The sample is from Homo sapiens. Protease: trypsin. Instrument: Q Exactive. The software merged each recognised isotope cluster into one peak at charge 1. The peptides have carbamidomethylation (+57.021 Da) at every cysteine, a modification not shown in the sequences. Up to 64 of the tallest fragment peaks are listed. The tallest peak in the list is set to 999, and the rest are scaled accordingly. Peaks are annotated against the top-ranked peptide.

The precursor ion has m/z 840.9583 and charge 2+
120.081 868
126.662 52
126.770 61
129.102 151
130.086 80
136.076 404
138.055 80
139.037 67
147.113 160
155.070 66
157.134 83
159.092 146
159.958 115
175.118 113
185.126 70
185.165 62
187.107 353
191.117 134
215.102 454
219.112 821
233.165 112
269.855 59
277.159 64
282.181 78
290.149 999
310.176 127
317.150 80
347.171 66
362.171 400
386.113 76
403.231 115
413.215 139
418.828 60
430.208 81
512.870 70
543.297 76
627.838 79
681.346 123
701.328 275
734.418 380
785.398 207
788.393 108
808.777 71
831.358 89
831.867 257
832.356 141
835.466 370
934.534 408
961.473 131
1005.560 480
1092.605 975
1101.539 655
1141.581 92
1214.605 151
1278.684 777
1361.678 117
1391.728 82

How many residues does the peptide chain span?
A total of 15 residues.

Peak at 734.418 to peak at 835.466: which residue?
The difference is 101.048, which corresponds to threonine (T), residue mass 101.048.

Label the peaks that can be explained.
175.12 y1 +R
734.42 y6
835.47 y7 +T
934.53 y8 +V
1092.61 y10 +SA
1278.68 y11 +W
219.11 b2 +AF
290.15 b3 +A
403.23 b4 +L
191.12 a2
157.13 int(AL-CO)
185.13 int(AL)
120.08 imm. F
159.09 imm. W

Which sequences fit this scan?
AFALWSAVTPLTFTR 0.99